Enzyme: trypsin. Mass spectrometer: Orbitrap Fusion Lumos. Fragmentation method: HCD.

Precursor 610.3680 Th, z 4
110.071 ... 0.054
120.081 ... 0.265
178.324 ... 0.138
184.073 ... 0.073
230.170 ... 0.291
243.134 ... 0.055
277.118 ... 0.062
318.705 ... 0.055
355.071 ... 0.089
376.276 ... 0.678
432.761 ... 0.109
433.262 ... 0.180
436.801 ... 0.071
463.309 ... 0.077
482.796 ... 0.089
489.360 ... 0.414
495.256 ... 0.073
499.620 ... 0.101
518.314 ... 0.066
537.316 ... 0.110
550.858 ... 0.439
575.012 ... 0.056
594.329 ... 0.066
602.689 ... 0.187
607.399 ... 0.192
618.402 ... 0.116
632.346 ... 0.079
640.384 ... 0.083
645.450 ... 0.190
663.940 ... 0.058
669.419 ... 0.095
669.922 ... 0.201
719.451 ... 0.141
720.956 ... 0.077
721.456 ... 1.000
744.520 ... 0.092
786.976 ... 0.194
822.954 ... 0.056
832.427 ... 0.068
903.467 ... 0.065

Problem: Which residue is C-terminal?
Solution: Lysine, K.

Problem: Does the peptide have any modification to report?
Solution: Yes, this peptide has a TMT 6/10/11-plex tag on the N-terminus, a TMT 6/10/11-plex tag on K4 and a TMT 6/10/11-plex tag on K15.

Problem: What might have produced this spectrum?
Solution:
1. [TMT6plex]-ALTK[TMT6plex]LDILDMFTEIK[TMT6plex] (confidence 0.99)

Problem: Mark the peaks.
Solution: 120.081 (immonium F), 230.170 (tag ion), 243.134 (internal-EI), 376.276 (y1), 436.801 (b4++), 489.360 (y2), 550.858 (b6++), 607.399 (b7++), 618.402 (y3), 663.940 (b8++), 719.451 (y4), 721.456 (b9++), 786.976 (b10++)